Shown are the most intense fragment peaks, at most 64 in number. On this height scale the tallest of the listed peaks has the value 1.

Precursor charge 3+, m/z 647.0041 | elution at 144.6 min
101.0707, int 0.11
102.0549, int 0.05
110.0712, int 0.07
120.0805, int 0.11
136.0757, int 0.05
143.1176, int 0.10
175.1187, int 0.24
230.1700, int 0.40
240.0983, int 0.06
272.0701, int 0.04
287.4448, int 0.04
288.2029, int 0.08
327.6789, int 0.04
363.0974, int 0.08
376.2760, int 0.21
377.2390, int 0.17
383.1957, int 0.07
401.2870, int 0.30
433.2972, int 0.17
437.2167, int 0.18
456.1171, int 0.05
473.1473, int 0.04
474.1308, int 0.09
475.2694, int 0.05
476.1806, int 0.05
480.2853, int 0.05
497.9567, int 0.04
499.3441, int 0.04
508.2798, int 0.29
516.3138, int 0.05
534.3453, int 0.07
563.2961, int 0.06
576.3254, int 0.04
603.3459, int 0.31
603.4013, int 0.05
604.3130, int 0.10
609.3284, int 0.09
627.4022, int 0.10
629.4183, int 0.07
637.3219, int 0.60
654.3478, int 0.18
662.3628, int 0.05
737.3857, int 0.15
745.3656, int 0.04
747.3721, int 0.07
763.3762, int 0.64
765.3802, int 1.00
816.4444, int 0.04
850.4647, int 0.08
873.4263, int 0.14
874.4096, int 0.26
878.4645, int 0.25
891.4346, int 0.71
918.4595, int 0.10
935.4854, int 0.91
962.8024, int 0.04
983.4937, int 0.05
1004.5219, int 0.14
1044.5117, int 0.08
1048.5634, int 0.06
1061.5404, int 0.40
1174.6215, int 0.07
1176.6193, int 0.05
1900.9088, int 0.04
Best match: [TMT6plex]-FMEQLGIQC[Carbamidomethyl]SDLLR
Confidence: confident, 99%
Chemical formula: C81[13C]4H140N21[15N]O25S2 | Calculated mass: 1937.9906 Da | Error: -0.1 ppm | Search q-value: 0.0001 | Species: Felis catus
Peaks accounted for: 101.0707 [imm Q]; 102.0549 [imm E]; 120.0805 [imm F]; 175.1187 [y1]; 230.1700 [intact tag]; 288.2029 [y2]; 363.0974 [internal-C[Carbamidomethyl]SD]; 377.2390 [b1]; 401.2870 [y3]; 437.2167 [y7-H2O++]; 476.1806 [internal-C[Carbamidomethyl]SDL]; 480.2853 [a2]; 508.2798 [b2]; 516.3138 [y4]; 603.3459 [y5]; 609.3284 [a3]; 637.3219 [b3]; 737.3857 [a4]; 745.3656 [y6-H2O]; 747.3721 [b4-H2O]; 763.3762 [y6]; 765.3802 [b4]; 850.4647 [a5]; 873.4263 [y7-H2O]; 874.4096 [y7-NH3]; 878.4645 [b5]; 891.4346 [y7]; 918.4595 [b6-NH3]; 935.4854 [b6]; 1004.5219 [y8]; 1044.5117 [y9-NH3]; 1048.5634 [b7]; 1061.5404 [y9]; 1174.6215 [y10]; 1176.6193 [b8]

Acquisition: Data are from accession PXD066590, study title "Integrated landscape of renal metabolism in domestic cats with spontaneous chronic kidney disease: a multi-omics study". Source species: Felis catus. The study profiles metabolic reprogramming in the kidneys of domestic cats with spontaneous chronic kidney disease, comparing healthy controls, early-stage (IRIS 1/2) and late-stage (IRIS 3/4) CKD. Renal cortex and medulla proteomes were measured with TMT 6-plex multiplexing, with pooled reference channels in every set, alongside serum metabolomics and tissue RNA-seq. Sample conditions: material: kidney medulla. The enzyme used for digestion was trypsin. These spectra were measured on Orbitrap Fusion Lumos.